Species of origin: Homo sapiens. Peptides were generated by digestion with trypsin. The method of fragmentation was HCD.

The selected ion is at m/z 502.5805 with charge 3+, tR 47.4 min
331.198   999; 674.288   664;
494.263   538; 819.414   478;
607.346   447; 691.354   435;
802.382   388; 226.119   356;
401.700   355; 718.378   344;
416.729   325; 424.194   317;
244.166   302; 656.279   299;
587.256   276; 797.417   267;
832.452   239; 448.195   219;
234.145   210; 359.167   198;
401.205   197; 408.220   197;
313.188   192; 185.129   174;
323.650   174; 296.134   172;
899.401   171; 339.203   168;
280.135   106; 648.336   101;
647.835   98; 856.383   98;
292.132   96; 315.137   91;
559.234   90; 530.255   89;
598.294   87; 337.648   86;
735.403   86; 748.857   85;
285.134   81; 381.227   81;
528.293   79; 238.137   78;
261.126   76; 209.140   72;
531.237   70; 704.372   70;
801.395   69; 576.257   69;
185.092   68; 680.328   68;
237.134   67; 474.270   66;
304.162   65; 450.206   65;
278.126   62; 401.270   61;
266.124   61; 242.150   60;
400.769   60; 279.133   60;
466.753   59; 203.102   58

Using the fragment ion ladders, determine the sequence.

Precursor record: m/z 502.5805 | charge 3+ | neutral mass 1504.720 Da.

Series: y; read from: C-terminus; start: water plus a proton (19.018):
y2 234.145: +215.127 = possibly K + S (order not shown)
y3 331.198: +97.053 = P
y4 494.263: +163.065 = Y
y5 607.346: +113.083 = L/I
y6 735.403: +128.057 = Q
y7 832.452: +97.049 = P
Step from the final y ion to the whole peptide (MH+): 673.27 = a stretch that the mass alone does not identify

The b-ion series, read from the N-terminus, with a start of 1.007 (one proton):
b? 296.134: +295.127 = a stretch that the mass alone does not identify
b? 424.194: +128.060 = Q
b? 587.256: +163.062 = Y
b? 674.288: +87.032 = S
b? 899.401: +225.113 = possibly P + Q (order not shown)

From these steps alone: <gap 295.127>QYSPQLYP<gap 215.127>. I and L are not distinguished.

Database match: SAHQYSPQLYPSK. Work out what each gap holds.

295.127 Da is SAH, whose residues add up to 295.128.
215.127 Da is SK, whose residues add up to 215.127.
Peptide mass: 1504.731 Da (calculated).

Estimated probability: 90%
Assignments:
  185.092 internal SP
  226.119 internal PQ
  234.145 y2
  242.150 internal QL
  266.124 internal HQ
  278.126 b3-H2O
  296.134 b3
  313.188 y3-H2O
  331.198 y3
  337.648 b6(2+)
  339.203 internal PQL
  408.220 y7-NH3(2+)
  416.729 y7(2+)
  424.194 b4
  450.206 b8(2+)
  494.263 y4
  587.256 b5
  607.346 y5
  656.279 b6-H2O
  674.288 b6
  680.328 b12(2+)
  718.378 y6-NH3
  735.403 y6
  832.452 y7
  899.401 b8